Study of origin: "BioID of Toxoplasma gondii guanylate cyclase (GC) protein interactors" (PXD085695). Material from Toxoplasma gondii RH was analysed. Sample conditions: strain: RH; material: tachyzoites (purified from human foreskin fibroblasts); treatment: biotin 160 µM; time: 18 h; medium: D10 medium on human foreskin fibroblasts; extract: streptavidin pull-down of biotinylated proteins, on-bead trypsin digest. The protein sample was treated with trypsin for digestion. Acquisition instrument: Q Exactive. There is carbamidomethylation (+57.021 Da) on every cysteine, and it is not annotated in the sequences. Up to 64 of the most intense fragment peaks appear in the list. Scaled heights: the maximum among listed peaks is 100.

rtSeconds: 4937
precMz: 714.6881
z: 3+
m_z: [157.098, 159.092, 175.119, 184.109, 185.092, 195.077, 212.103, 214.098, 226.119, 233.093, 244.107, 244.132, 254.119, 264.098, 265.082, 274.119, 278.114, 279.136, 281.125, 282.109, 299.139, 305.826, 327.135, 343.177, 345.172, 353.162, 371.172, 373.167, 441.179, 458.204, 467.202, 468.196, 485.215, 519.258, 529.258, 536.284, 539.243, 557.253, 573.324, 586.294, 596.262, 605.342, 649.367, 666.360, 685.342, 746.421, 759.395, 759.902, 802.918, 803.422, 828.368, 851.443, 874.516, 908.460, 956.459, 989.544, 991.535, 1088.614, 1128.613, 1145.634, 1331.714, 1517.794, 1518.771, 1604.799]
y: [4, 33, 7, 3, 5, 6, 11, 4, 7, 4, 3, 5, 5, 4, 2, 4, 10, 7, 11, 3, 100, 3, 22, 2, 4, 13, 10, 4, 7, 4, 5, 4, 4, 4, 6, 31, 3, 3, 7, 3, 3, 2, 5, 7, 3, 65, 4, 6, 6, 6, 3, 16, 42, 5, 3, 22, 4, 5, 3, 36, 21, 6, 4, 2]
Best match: YYNPSWWGVDKPLPTYR
Confidence: 99%
PTMs: none
Theoretical neutral mass: 2141.0371 Da
Cleavages seen: 13 of 16
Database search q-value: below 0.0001
Observed mass: 2141.042 Da
Marked peaks: GV internal at 157.098, immonium W at 159.092, y1 at 175.119, NP-CO internal at 184.109, PS internal at 185.092, NP internal at 212.103, WG internal at 244.107, DK internal at 244.132, SW internal at 274.119, YN internal at 278.114, a2 at 299.139, b2 at 327.135, WGV internal at 343.177, WW-CO internal at 345.172, PSW-H2O internal at 353.162, PSW internal at 371.172, WW internal at 373.167, b3 at 441.179, WGVD internal at 458.204, NPSW internal at 485.215, y4-NH3 at 519.258, WWGV internal at 529.258, y4 at 536.284, PSWW internal at 557.253, y10²⁺ at 573.324, y5 at 649.367, y11²⁺ at 666.360, y6 at 746.421, y12²⁺ at 759.395, y12²⁺ iso1 at 759.902, y13²⁺ at 802.918, y13²⁺ iso1 at 803.422, y14²⁺ at 851.443, y7 at 874.516, y15²⁺ at 908.460, y8 at 989.544, y9 at 1088.614, y10-NH3 at 1128.613, y10 at 1145.634, y11 at 1331.714, y12 at 1517.794